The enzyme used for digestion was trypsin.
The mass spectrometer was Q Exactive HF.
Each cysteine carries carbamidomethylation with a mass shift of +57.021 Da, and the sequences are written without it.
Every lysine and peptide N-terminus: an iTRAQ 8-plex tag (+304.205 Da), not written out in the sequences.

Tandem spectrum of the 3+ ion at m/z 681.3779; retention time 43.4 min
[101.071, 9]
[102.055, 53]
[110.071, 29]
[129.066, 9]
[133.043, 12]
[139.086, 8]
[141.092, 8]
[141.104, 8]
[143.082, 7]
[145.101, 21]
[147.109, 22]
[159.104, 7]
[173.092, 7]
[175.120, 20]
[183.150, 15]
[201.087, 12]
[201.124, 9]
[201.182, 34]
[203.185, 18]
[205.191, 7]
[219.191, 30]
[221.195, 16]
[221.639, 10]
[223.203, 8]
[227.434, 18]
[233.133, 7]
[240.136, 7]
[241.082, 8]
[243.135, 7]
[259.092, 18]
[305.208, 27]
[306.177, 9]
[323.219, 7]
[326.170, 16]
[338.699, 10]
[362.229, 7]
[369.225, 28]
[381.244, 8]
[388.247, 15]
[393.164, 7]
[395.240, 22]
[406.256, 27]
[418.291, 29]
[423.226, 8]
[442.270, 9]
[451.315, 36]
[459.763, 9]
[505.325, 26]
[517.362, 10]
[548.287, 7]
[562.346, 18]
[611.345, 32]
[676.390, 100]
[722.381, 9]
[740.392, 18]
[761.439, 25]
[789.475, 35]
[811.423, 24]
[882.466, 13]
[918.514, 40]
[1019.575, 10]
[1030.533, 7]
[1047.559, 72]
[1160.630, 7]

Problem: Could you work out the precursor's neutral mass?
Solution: Evaluating 3 × (m/z − 1.00728) gives 2041.112 Da.

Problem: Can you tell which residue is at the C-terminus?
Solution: Lysine, symbol K.

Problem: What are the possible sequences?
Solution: TVGNIEELAAECK, high

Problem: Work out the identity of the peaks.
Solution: imm(E) (102.055); imm(C(cam)) (133.043); int. AA (143.082); int. AE-CO (173.092); int. AE (201.087); int. EE-H2O (241.082); int. IE (243.135); int. EE (259.092); y2++ (306.177); b1+ (406.256); y1+ (451.315); b2+ (505.325); b3+ (562.346); y2+ (611.345); b4+ (676.390); y3-H2O+ (722.381); y3+ (740.392); b5+ (789.475); y4+ (811.423); y5+ (882.466); b6+ (918.514); b7-NH3+ (1030.533); b7+ (1047.559); b8+ (1160.630)

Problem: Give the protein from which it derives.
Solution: Dehydrogenase/reductase SDR family member 11 (DHRS11, A0A8C2RT50), residues 114 to 126.

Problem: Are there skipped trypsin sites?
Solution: No missed sites.

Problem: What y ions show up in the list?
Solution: y1, y2, y3, y4 and y5.